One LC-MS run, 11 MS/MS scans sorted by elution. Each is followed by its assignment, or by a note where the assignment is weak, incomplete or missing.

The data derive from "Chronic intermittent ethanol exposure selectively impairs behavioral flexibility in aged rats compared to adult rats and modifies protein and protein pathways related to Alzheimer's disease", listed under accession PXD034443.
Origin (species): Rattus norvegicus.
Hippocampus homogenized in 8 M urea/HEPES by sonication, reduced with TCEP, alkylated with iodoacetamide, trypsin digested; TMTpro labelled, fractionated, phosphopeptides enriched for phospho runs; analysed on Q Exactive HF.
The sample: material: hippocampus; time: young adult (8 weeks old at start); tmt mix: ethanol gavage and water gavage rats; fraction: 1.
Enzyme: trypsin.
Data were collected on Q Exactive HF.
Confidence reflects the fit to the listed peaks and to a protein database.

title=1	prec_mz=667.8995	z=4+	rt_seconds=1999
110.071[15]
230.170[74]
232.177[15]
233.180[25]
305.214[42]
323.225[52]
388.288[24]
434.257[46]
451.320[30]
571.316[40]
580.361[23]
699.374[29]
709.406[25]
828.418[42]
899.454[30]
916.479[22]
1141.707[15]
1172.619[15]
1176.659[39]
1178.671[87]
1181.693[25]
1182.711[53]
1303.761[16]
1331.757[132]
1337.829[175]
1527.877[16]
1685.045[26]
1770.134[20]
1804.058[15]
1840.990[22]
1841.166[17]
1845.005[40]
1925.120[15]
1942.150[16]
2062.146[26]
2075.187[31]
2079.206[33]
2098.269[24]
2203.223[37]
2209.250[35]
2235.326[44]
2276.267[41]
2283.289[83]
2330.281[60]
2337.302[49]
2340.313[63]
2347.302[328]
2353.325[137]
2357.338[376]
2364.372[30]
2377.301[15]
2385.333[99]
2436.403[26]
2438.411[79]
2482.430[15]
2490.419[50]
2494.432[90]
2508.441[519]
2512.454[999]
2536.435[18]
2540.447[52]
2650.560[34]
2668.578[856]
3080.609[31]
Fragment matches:
110.071: imm(H)
305.214: cleaved tag
434.257: b1
451.320: y1
571.316: b2
580.361: y2
699.374: b3
709.406: y3
828.418: b4
899.454: b5
1141.707: y4
1303.761: a6
1331.757: b6
1337.829: y6
1527.877: b8
1770.134: y7
1841.166: y8
2098.269: y10
2235.326: y11
2668.578: precursor
Top candidate: [TMTpro]-EHQEAK[TMTpro]PVK[TMTpro]EEK[TMTpro] (probable, 90%)

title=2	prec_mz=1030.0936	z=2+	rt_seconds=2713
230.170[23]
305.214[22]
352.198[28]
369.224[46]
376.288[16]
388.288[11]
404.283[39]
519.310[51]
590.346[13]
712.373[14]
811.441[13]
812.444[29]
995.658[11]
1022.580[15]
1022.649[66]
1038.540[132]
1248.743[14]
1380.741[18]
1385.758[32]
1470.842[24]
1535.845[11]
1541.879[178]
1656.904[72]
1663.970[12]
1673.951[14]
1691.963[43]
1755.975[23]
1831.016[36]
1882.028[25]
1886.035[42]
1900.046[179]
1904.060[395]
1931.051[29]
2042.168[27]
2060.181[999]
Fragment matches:
305.214: cleaved tag
352.198: y3-NH3
369.224: y3
376.288: a1
404.283: b1
519.310: b2
590.346: b3
712.373: y6
811.441: y7
1022.649: b4
1248.743: b6
Top candidate: [TMTpro]-VDAK[TMTpro]PEVQSQPPR (probable, 90%)

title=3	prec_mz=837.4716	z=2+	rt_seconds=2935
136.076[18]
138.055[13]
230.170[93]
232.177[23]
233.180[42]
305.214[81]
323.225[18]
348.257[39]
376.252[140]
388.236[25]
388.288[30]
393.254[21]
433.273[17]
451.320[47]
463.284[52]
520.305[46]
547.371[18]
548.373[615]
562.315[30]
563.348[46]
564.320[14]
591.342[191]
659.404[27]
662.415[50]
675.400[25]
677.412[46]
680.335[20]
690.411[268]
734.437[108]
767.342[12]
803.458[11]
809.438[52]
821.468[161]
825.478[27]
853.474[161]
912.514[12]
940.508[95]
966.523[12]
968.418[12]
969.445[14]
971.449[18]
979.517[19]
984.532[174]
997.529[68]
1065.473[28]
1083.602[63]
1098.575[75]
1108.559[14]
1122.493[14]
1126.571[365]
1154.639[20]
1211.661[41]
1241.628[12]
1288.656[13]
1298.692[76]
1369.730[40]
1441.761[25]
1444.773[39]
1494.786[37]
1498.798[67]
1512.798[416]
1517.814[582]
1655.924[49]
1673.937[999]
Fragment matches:
136.076: imm(Y)
305.214: cleaved tag
348.257: a1
376.252: b1
451.320: y1
463.284: b2
520.305: b3
548.373: y2
563.348: a4
591.342: b4
659.404: y3-H2O
662.415: a5
677.412: y3
690.411: b5
734.437: y4
803.458: y5-H2O
821.468: y5
825.478: a6
853.474: b6
912.514: a7
940.508: b7
966.523: y6-H2O
979.517: b8-H2O
984.532: y6
997.529: b8
1083.602: y7
1098.575: a9
1108.559: b9-H2O
1126.571: b9
1154.639: y8
1211.661: y9
1298.692: y10
1673.937: precursor
Top candidate: [TMTpro]-ASGAVYSGEPK[TMTpro] (secure, 99%)

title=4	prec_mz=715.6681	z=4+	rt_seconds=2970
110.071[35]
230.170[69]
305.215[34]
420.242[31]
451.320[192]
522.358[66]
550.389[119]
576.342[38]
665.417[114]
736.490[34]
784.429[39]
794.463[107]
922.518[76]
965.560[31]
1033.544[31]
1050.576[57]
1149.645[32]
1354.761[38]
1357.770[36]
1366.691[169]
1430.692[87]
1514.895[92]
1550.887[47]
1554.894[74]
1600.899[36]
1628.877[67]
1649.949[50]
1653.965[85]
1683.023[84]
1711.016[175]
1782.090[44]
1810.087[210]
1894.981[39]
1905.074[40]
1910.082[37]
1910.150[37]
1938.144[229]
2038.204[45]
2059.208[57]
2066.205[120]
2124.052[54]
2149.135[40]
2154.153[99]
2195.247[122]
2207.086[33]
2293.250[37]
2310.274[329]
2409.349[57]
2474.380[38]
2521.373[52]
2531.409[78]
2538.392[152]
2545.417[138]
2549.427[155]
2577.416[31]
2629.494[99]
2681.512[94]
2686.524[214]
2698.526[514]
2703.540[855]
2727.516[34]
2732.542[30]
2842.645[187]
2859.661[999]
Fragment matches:
305.215: cleaved tag
420.242: b1
451.320: y1
550.389: y2
576.342: b2
665.417: y3
784.429: b4-NH3
794.463: y4
922.518: y5
1033.544: y6-NH3
1050.576: y6
1149.645: y7
1514.895: b8
1683.023: a10
1711.016: b10
1782.090: a11
1810.087: b11
1910.150: a12
1938.144: b12
2038.204: a13
2059.208: y13
2066.205: b13
2195.247: b14
2293.250: b15-NH3
2310.274: b15
2409.349: b16
2859.661: precursor
Top candidate: [TMTpro]-DRPQPPSK[TMTpro]PVVQQEDVK[TMTpro] (secure, 99%)

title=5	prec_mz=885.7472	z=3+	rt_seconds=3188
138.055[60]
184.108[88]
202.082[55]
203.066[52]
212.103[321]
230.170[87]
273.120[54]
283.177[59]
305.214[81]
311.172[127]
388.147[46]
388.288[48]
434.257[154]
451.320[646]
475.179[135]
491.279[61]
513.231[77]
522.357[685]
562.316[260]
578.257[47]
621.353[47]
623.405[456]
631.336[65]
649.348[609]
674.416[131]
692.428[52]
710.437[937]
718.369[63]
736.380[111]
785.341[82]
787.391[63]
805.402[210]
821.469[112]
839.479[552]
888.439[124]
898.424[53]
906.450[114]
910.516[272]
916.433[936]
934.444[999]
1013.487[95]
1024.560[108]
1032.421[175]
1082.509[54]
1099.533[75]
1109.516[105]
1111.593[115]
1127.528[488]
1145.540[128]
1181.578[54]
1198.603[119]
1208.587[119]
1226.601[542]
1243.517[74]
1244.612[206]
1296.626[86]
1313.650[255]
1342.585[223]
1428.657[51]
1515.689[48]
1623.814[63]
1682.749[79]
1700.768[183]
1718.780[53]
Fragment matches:
184.108: int PN-CO
202.082: int SN
203.066: int SD
212.103: int PN
273.120: int SNA
305.214: cleaved tag
311.172: int PNV
388.147: int DSNA
434.257: b1
451.320: y1
491.279: b2
513.231: int PNVSD
522.357: y2
562.316: b3
621.353: a4
623.405: y3
631.336: b4-H2O
649.348: b4
692.428: y4-H2O
710.437: y4
718.369: b5-H2O
736.380: b5
805.402: b6-H3PO4
821.469: y5-H2O
839.479: y5
910.516: y6
934.444: b7-H3PO4
1024.560: y7
1032.421: b7
1111.593: y8
1145.540: b9-H3PO4
1243.517: b9
1244.612: b10-H3PO4
1296.626: y10-NH3
1313.650: y10
1342.585: b10
1623.814: y13
1718.780: b15-H3PO4
Top candidate: [TMTpro]-EGASSS[Phospho]EPNVSDSNAESTAK[TMTpro] (probable, 95%); alternatively [TMTpro]-EGASS[Phospho]SEPNVSDSNAESTAK[TMTpro] (outside chance, 5%)
Too few site-determining ions to place the modification firmly.

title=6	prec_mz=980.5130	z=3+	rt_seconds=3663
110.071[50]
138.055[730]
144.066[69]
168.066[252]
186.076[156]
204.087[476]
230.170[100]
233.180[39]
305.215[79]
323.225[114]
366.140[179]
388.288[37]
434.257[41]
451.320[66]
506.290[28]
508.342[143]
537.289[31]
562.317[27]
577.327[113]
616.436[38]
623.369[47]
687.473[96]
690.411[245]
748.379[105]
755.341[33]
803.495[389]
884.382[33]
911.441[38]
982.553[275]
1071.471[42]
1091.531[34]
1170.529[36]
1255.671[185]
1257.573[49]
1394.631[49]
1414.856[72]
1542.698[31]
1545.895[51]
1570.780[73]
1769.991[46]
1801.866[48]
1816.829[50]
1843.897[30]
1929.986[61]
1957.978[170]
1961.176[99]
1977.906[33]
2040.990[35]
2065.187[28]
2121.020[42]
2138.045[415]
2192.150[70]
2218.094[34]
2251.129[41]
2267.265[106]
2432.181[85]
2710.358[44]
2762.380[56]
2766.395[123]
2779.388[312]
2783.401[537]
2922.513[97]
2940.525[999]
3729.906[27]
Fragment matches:
110.071: imm(H)
305.215: cleaved tag
434.257: b1
451.320: y1
508.342: y2
562.317: b2
623.369: y3
748.379: b4
911.441: b5
982.553: y6
1071.471: b6
1257.573: b8
1394.631: b9
1414.856: y7
1545.895: y8
1769.991: y10
1929.986: a11
1957.978: b11
2192.150: y13
2218.094: b13
2432.181: b15
Top candidate: [TMTpro]-EQADYC[Carbamidomethyl]VSHMK[TMTpro]PYVDGK[TMTpro] (secure, 99%)

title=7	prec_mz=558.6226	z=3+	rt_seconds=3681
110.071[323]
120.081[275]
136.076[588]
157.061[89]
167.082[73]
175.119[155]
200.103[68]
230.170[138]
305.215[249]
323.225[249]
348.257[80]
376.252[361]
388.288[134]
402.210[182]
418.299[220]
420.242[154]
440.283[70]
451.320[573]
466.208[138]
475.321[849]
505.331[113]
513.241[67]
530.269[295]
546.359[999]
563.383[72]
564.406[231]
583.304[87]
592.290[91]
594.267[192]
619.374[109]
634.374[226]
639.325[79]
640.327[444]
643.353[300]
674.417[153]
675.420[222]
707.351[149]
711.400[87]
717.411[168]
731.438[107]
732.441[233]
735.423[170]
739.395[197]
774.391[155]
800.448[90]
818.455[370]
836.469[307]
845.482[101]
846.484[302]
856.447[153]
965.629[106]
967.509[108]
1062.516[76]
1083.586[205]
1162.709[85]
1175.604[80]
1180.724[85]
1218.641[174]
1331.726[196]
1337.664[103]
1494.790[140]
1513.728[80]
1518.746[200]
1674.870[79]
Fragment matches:
175.119: y1
305.215: cleaved tag
402.210: y4-CH4SO
418.299: b1
466.208: y4
505.331: b2
530.269: y5-CH4SO
594.267: y5
634.374: b3
643.353: y6-CH4SO
707.351: y6
717.411: b4-H2O
735.423: b4
774.391: y7-CH4SO
818.455: b5-H2O
836.469: b5
967.509: b6
Top candidate: [TMTpro]-ISETTMLQSGM[Oxidation]R (secure, 99%)

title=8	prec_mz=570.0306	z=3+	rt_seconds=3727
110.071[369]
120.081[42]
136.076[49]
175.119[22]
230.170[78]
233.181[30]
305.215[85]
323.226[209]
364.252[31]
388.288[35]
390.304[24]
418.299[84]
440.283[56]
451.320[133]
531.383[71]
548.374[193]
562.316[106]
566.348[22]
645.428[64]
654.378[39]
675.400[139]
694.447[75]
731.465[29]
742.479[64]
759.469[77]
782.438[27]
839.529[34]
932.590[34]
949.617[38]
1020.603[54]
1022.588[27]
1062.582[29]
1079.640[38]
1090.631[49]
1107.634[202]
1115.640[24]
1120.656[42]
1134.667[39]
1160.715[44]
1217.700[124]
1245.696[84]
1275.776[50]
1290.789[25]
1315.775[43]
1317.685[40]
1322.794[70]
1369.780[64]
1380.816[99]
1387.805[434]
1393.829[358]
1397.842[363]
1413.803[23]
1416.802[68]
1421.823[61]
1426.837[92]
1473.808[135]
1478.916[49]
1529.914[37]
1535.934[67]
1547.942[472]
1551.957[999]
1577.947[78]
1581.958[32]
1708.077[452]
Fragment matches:
136.076: imm(Y)
305.215: cleaved tag
390.304: a1
418.299: b1
451.320: y1
531.383: b2
548.374: y2
694.447: b3
759.469: y4
932.590: b5-NH3
949.617: b5
1160.715: b7
1290.789: y8
1708.077: precursor
Top candidate: [TMTpro]-LIYVRPNPK[TMTpro] (probable, 90%)

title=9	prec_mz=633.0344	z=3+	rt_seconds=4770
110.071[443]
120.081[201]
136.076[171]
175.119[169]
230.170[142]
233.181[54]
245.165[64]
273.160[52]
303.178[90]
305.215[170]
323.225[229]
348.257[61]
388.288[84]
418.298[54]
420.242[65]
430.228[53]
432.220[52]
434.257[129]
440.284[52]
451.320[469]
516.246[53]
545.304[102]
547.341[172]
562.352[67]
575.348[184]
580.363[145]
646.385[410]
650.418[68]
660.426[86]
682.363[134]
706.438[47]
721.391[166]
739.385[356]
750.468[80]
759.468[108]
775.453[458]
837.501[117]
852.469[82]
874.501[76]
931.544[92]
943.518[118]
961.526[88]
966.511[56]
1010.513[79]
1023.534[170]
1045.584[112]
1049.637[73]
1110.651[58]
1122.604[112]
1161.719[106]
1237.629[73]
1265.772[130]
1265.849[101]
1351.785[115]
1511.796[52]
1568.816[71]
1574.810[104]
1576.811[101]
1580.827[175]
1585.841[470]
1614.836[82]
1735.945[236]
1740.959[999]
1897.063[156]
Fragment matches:
305.215: cleaved tag
348.257: a1
451.320: y1
562.352: y2-H2O
575.348: b3
580.363: y2
646.385: b4
750.468: y4
759.468: b5
837.501: y5
874.501: b6
943.518: b7-H2O
961.526: b7
Top candidate: [TMTpro]-AQAALDSVSGLEK[TMTpro] (secure, 99%)

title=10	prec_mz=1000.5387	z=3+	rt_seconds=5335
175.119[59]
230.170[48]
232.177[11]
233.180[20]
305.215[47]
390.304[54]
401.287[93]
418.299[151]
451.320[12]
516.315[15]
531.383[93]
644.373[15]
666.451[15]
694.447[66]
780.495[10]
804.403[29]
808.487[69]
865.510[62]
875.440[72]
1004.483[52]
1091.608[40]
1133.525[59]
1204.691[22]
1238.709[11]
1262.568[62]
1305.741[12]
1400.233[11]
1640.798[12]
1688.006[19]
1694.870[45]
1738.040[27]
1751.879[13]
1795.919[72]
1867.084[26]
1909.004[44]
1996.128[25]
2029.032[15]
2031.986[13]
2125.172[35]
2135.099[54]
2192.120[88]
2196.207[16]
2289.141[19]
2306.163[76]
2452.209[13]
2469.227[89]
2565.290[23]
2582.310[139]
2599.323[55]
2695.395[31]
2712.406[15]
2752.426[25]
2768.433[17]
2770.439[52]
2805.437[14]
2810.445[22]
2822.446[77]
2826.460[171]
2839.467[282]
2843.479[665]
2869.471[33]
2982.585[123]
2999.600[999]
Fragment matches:
175.119: y1
305.215: cleaved tag
390.304: a1
401.287: y3
418.299: b1
516.315: y4
531.383: b2
644.373: y5
666.451: a3
694.447: b3
780.495: a4
804.403: y6
808.487: b4
865.510: b5
875.440: y7
1004.483: y8
1091.608: b7
1133.525: y9
1204.691: b8
1262.568: y10
1305.741: b9
1694.870: y11
1738.040: b10
1795.919: y12
1867.084: b11
1909.004: y13
1996.128: b12
2125.172: b13
2135.099: y15
2192.120: y16
2196.207: b14
2289.141: y17-NH3
2306.163: y17
2452.209: y18-NH3
2469.227: y18
2565.290: y19-NH3
2582.310: y19
2599.323: b17
2695.395: b18-NH3
2712.406: b18
2999.600: precursor
Top candidate: [TMTpro]-ILYNGPEITK[TMTpro]EEEAC[Carbamidomethyl]QDLLR (secure, 99%)

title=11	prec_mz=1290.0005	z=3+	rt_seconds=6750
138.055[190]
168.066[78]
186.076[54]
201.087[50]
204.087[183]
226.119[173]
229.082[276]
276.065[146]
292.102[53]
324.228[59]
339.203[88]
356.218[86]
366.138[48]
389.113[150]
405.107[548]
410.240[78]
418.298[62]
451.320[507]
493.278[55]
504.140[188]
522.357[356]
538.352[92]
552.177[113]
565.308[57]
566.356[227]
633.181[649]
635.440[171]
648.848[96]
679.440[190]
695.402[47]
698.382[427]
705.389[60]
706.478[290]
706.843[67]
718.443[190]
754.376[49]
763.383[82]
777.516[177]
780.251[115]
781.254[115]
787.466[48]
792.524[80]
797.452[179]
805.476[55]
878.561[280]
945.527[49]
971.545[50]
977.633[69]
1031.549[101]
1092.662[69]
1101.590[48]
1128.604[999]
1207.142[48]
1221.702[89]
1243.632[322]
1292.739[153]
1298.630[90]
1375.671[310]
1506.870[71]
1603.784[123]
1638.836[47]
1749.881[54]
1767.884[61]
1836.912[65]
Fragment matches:
339.203: int PQL
356.218: int LLE
410.240: int PQLA
418.298: b1
451.320: y1
522.357: y2
635.440: y3
706.478: y4
718.443: b4
777.516: y5
787.466: b5-H2O
805.476: b5
878.561: y6
977.633: y7
1092.662: y8
1221.702: y9
1292.739: y10
1298.630: b10-H3PO4
1506.870: y12
1638.836: b13-H3PO4
1767.884: b14-H3PO4
Top candidate: [TMTpro]-LSNVSS[Phospho]SGS[Phospho]INLLESPQLATLAEDVTAALAK[TMTpro] (outside chance, 35%); alternatively [TMTpro]-LSNVSS[Phospho]S[Phospho]GSINLLESPQLATLAEDVTAALAK[TMTpro] (outside chance, 30%); alternatively [TMTpro]-LSNVSSS[Phospho]GS[Phospho]INLLESPQLATLAEDVTAALAK[TMTpro] (outside chance, 25%)
Too few site-determining ions to place the modification firmly.